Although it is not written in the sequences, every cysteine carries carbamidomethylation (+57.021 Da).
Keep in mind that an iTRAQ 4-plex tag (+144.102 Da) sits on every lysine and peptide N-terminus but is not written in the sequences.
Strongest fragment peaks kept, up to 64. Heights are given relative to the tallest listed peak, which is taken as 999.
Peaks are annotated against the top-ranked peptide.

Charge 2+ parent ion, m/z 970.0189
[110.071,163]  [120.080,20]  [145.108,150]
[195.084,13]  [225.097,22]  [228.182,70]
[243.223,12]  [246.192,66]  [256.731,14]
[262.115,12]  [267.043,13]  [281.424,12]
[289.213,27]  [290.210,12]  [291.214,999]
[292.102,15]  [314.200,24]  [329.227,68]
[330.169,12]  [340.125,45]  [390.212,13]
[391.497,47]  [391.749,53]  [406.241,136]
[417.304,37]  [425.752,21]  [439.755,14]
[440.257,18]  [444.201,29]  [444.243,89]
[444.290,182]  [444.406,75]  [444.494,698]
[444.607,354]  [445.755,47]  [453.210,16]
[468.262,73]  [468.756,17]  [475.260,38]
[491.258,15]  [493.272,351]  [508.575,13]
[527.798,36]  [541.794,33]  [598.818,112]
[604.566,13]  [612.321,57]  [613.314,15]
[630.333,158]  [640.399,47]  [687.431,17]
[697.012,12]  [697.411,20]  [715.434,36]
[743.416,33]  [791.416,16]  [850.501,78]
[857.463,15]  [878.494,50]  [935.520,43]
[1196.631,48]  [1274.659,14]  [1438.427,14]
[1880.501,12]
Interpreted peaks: 291.214 -> y1, 406.241 -> y2, 493.272 -> y3, 630.333 -> y4, 743.416 -> y5, 857.463 -> y6, 417.304 -> b1, 715.434 -> b5, 878.494 -> b6, 935.520 -> b7, 468.262 -> b7^2+, 541.794 -> b8^2+, 1196.631 -> b9, 598.818 -> b9^2+, 475.260 -> y3-18, 612.321 -> y4-18, 640.399 -> b4-18, 687.431 -> a5, 850.501 -> a6, 225.097 -> int(HS), 262.115 -> int(FN), 340.125 -> int(HSD), 453.210 -> int(LHSD), 110.071 -> immonium H, 120.080 -> immonium F, 145.108 -> intact tag, 468.756 -> b7^2+ M+1, 613.314 -> y4-18 M+1
Best match: KGPSGYGFNLHSDK [near certain, 99%]
Mods: only the fixed ones
Molecular formula: C79[13C]9H135N22[15N]3O24
Monoisotopic mass: 1938.0325 Da
Error: -4.8 ppm
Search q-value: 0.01
Protein: Na(+)/H(+) exchange regulatory cofactor NHE-RF1 (NHERF1, O14745)
Protein positions: 159-172
Organism: Homo sapiens

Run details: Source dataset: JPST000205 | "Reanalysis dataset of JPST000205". Species sampled: Homo sapiens. The sample: strain: HCT116; material: cells; health: colorectal cancer; itraq mix: metastatic clone (116, 117) vs non-metastatic parent clone (114, 115). Enzyme: trypsin. Instrument used: LTQ Orbitrap Velos.